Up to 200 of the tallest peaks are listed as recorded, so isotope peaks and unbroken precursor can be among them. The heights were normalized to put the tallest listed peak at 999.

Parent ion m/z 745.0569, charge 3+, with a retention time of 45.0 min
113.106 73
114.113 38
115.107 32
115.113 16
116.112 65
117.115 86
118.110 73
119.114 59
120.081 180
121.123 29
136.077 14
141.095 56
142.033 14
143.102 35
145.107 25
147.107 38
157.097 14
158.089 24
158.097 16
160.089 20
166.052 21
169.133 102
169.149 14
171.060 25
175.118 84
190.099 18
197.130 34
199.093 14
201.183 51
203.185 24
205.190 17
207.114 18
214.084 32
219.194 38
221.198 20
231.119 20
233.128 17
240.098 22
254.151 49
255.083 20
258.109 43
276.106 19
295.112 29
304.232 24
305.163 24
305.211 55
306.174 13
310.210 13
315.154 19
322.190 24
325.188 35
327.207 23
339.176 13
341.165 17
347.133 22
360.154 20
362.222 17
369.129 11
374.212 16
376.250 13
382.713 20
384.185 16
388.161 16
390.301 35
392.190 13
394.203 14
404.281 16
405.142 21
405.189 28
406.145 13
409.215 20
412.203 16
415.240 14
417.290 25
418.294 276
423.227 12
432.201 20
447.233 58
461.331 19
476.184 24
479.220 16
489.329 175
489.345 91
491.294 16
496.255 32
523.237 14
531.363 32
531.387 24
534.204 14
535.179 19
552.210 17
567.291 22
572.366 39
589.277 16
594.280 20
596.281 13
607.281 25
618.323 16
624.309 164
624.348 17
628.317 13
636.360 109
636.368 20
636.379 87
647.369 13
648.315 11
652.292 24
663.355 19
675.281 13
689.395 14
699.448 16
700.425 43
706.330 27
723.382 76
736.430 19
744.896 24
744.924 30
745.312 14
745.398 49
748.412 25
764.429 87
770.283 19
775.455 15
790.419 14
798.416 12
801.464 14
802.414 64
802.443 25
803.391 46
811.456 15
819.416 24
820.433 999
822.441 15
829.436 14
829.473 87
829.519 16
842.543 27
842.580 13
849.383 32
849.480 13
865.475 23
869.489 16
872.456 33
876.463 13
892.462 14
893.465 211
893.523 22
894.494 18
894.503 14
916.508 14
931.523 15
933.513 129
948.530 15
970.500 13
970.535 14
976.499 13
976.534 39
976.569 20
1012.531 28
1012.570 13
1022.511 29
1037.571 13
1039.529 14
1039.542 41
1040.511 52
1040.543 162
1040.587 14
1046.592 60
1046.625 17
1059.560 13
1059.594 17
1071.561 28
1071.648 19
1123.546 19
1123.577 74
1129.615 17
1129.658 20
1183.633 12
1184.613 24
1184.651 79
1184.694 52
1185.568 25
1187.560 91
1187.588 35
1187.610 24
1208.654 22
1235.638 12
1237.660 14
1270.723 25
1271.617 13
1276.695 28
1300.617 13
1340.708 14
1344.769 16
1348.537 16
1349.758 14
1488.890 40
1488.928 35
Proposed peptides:
- [+304.2054]-LAM[+15.9949]QEFM[+15.9949]ILPVGASSFR (prob. 99%)
PTMs: an iTRAQ 8-plex tag on the N-terminus, oxidation on M3 and oxidation on M7; Formula: C93[13C]7H161N24[15N]O28S2; Theoretical neutral mass: 2232.1590 Da; Precursor error: -4.5 ppm; Share of listed intensity explained: 55%; Cleavages seen: 16 of 16; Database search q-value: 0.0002; Neutral mass: 2232.149 Da; Order not fixed by the main ion series: none
Peak annotations: y1 = 175.118 | y2 = 322.190 | y3 = 409.215 | y4 = 496.255 | y5 = 567.291 | y6 = 624.309 | y7 = 723.382 | y8 = 820.433 | y9 = 933.513 | y10 = 1046.592 | y12 = 1340.708 | b1 = 418.294 | b2 = 489.329 | b3 = 636.368 | b4 = 764.429 | b5 = 893.465 | b6 = 1040.543 | b7 = 1187.588 | y1-NH3 = 158.089 | y2-NH3 = 305.163 | y3-NH3 = 392.190 | y4-NH3 = 479.220 | y6-NH3 = 607.281 | y8-H2O = 802.414 | y8-NH3 = 803.391 | y12-CH4SO = 1276.695 | b3-CH4SO = 572.366 | b4-CH4SO = 700.425 | b5-CH4SO = 829.473 | b6-CH4SO = 976.534 | b6-H2O = 1022.511 | b7-CH4SO = 1123.577 | a1 = 390.301 | a2 = 461.331 | a4 = 736.430 | a5 = 865.475 | internal-VG = 157.097 | internal-PV-CO = 169.133 | internal-PV = 197.130 | internal-QE-H2O = 240.098 | internal-PVG = 254.151 | internal-QE = 258.109 | internal-FM[+15.9949] = 295.112 | internal-LPV = 310.210 | internal-PVGA = 325.188 | internal-M[+15.9949]IL = 374.212 | internal-M[+15.9949]QE = 405.142 | internal-M[+15.9949]QEF = 552.210 | intact tag = 305.211 | reporter = 113.106 | reporter = 114.113 | reporter = 115.107 | reporter = 115.113 | reporter = 116.112 | reporter = 117.115 | reporter = 118.110 | reporter = 119.114

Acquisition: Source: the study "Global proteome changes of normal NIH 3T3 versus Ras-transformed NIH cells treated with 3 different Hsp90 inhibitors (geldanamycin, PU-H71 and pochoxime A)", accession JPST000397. Sample: Mus musculus. The sample: material: cultured fibroblast cells; time: 24 h treatment; medium: DMEM with 10% fetal bovine serum; mixed in run: normal NIH-3T3 and Ras-transformed NIH-3T3 cells treated with vehicle (DMSO), geldanamycin, PU-H71 or pochoxime A. Digestion: trypsin. Data acquired on TripleTOF 5600.